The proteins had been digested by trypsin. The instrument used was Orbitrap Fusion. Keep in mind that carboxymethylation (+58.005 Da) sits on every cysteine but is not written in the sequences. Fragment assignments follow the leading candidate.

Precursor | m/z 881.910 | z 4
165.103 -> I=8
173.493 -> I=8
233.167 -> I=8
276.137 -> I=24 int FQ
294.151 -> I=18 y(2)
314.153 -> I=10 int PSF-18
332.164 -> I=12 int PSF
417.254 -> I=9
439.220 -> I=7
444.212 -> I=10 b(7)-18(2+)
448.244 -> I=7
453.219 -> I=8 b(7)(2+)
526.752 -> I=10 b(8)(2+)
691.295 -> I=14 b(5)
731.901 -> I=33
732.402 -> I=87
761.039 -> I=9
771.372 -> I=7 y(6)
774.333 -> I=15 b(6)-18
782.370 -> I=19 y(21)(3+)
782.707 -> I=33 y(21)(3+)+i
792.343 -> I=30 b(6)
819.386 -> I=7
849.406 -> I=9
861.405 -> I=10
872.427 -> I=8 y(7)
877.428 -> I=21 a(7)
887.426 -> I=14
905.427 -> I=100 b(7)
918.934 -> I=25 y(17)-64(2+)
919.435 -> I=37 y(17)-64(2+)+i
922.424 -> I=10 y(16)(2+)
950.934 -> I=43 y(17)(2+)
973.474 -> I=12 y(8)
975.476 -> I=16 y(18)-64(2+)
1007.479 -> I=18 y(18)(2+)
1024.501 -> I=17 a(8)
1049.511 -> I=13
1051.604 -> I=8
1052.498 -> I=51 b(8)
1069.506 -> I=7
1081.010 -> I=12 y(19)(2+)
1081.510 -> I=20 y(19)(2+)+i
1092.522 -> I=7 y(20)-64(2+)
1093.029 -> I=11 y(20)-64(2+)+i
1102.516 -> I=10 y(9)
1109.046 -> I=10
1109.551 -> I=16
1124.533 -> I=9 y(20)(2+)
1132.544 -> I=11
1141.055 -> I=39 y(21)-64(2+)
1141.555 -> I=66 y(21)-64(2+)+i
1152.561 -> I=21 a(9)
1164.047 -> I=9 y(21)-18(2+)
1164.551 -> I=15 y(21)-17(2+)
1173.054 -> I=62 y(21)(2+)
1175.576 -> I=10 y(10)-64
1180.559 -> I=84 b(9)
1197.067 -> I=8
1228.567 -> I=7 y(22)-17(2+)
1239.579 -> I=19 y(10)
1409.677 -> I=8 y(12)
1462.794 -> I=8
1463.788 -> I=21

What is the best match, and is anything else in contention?
FRCPETLFQPSFIGM[+15.9949]ESAGIHETTYNSIM[+15.9949]K
Conf.: 0.99